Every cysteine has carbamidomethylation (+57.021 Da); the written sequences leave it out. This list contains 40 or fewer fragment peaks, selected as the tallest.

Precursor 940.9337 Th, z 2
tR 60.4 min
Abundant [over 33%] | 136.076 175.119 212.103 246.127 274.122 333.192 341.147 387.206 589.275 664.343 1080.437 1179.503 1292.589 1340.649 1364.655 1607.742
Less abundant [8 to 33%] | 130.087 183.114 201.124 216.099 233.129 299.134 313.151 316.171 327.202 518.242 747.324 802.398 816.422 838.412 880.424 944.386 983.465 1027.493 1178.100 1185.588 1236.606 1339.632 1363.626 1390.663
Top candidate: CLLMALVGGNDNSSNGMK
Match confidence: probable
Theoretical neutral mass: 1879.8590 Da; Error: -3.3 ppm; Matched intensity: 39%; Precursor neutral mass: 1879.853 Da; Order not fixed by the main ion series: C1-L2, G8-K18
Peak identities: y1-NH3 at 130.087, a2 at 246.127, b2 at 274.122, LMA internal at 316.171, LVGG internal at 327.202, b3 at 387.206, b4 at 518.242, y11 at 1080.437, y12 at 1179.503, y13 at 1292.589, y14 at 1363.626, y16 at 1607.742

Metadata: enzyme=trypsin. Method used for fragmentation: HCD.